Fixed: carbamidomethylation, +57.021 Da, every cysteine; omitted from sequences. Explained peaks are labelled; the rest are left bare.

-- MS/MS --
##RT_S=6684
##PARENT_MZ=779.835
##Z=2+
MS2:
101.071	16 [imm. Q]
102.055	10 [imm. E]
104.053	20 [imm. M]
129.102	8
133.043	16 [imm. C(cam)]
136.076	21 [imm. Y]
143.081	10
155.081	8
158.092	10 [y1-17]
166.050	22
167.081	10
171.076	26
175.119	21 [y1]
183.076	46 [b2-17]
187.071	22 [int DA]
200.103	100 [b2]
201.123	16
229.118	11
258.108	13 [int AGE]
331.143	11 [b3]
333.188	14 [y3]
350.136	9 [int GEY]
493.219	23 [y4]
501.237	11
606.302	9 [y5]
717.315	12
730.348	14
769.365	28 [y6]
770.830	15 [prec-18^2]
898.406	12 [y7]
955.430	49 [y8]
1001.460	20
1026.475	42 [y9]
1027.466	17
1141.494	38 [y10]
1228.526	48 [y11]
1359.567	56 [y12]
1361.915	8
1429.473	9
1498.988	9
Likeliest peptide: AQMSDAGEYICSAR
P(correct): 0.99
Mods: only the fixed ones | Matched intensity: 75% | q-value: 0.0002

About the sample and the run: Sample species: Brugia malayi. Worm lysis in SDS/DTT, FASP trypsin digestion, optional Fbs1-GYR N-glycopeptide enrichment, PNGase F deglycosylation in 18O water; nanoLC C18 (Aurora 25 cm) 180 min gradient, Q Exactive, top-10 stepped-energy HCD, technical triplicates. Conditions of this sample: material: whole worms; time: adult male; treatment: PNGase F deglycosylation in 18O water; extract: total tryptic peptides (no enrichment). Protein cleavage by trypsin. The spectra were recorded on Q Exactive.